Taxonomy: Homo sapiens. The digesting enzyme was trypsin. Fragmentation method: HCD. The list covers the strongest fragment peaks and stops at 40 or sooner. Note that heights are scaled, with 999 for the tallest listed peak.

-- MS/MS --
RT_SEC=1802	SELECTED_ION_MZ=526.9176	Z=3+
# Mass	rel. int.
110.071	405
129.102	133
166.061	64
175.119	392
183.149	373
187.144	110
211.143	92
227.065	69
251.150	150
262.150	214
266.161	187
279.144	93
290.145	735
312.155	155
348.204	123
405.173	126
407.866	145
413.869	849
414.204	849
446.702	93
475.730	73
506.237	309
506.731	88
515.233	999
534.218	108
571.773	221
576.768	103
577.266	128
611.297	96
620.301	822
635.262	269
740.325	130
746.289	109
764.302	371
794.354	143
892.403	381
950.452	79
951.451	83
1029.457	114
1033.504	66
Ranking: {"(pyro)-QDIPIHKETEDDR": "very strong"}
PTMs: cyclisation to pyroglutamate on the N-terminus
Chemical formula: C66H103N19O26
Theoretical neutral mass: 1577.7322 Da
Precursor mass error: -0.8 ppm
Backbone bonds with an ion: 11 of 12
From protein: N(4)-(beta-N-acetylglucosaminyl)-L-asparaginase (AGA, P20933)
Position in protein: 190-202
Taxon: Homo sapiens
Peak labels:
515.233	y8^2
413.869	y10^3
414.204	y10^3+i
620.301	y10^2
290.145	y2
110.071	H immonium
175.119	y1
892.403	y7
183.149	internal IP-28
764.302	y6
635.262	y5
571.773	y9^2
266.161	internal HK
312.155	a3
251.150	internal IH
405.173	y3
348.204	internal PIH
1029.457	y8
746.289	y6-18
534.218	y4
611.297	y10-18^2
446.702	y7^2
211.143	internal IP
227.065	b2